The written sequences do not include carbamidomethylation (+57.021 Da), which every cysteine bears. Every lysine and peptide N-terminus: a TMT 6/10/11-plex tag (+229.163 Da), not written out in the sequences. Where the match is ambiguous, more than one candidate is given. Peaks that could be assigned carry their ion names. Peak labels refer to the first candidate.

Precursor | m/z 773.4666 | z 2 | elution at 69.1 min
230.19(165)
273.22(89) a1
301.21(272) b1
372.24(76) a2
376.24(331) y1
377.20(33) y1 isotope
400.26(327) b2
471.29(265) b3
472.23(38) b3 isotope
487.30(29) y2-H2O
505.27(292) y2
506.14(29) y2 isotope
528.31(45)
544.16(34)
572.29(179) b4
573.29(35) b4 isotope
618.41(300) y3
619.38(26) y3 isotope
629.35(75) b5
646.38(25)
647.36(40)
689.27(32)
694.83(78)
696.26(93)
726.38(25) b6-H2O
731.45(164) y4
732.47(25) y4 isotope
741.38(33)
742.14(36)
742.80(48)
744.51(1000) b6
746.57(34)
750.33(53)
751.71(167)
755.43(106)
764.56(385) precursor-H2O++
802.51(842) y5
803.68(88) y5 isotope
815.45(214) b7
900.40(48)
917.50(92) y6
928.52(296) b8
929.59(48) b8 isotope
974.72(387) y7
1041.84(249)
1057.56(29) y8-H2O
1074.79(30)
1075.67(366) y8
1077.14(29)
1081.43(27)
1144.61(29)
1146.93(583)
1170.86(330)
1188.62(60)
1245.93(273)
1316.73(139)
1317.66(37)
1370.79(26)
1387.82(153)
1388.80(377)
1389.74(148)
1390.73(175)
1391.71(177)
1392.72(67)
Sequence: AVATGDALLEK
Match confidence: confident, 99%
Alternative assignments: none in contention
Mods: only the fixed ones; Calculated mass: 1544.9180 Da; Explained intensity: 62%; Bond coverage: 10 of 10; Cleavage: one end was not made by the enzyme; Residues the ladder does not order: none

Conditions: Source organism: Homo sapiens. Sample conditions: material: bronchoalveolar lavage fluid supernatant; mixed groups: active TB pretreatment and end of treatment in one TMT set; extract: albumin and IgG depleted, C18 StageTip fractionated peptides; fraction: fraction 5. enzyme=trypsin. Spectra were acquired by CID fragmentation; the instrument was Orbitrap Fusion Lumos. MS2 resolution: low (0.5 m/z tolerance).